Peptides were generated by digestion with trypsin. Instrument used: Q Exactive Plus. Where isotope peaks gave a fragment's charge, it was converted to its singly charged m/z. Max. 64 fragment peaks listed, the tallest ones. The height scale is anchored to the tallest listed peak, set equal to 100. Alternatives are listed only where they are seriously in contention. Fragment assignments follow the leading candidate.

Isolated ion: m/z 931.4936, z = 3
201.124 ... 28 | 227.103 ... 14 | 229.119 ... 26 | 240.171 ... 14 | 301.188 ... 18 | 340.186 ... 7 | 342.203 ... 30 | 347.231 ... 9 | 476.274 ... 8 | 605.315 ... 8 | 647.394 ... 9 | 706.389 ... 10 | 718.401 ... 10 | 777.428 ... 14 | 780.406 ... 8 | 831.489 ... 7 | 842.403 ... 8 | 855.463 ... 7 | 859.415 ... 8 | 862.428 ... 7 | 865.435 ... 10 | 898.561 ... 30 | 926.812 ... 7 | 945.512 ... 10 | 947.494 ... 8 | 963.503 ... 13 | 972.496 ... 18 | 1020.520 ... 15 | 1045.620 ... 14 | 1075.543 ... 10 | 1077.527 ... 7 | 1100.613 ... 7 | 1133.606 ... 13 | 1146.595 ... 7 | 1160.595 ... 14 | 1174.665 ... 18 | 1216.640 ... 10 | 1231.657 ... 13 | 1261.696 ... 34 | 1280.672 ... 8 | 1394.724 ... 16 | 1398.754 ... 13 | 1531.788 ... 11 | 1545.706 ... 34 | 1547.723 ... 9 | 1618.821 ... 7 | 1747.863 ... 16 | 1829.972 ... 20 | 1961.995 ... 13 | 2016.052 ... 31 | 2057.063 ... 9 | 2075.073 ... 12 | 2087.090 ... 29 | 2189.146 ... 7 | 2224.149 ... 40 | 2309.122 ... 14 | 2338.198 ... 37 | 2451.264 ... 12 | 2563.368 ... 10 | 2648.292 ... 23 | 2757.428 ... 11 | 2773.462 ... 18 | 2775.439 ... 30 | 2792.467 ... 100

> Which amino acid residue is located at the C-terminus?
The residue is lysine (K).

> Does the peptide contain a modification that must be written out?
Negative.

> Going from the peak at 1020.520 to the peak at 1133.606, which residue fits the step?
The gap equals 113.086 and corresponds to leucine or isoleucine (L/I), which has a residue mass of 113.084.

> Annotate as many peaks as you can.
347.23 = y3 +SLK; 476.27 = y4 +E; 605.32 = y5 +E; 718.40 = y6 +L; 831.49 = y7 +L; 1045.62 = y9 +LT; 1174.67 = y10 +E; 1261.70 = y11 +S; 1398.75 = y12 +H; 1829.97 = y16; 2016.05 = y17 +W; 2087.09 = y18 +A; 2224.15 = y19 +H; 2338.20 = y20 +N; 2451.26 = y21 +L; 855.46 = y22+++ +L; 229.12 = b2 +DI; 342.20 = b3 +L; 706.39 = b6 +LNH; 777.43 = b7 +A; 963.50 = b8 +W; 1020.52 = b9 +G; 1133.61 = b10 +L; 1280.67 = b11 +F; 1394.72 = b12 +N; 1531.79 = b13 +H; 1618.82 = b14 +S; 1747.86 = b15 +E; 1962.00 = b17 +LT; 2075.07 = b18 +L; 1160.60 = y20-H2O++; 865.44 = b15-H2O++; 972.50 = b17-H2O++; 2057.06 = b18-H2O; 201.12 = a2; 2792.47 = precursor

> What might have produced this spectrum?
* DILLNHAWGLFNHSELTLLEESLK [99%]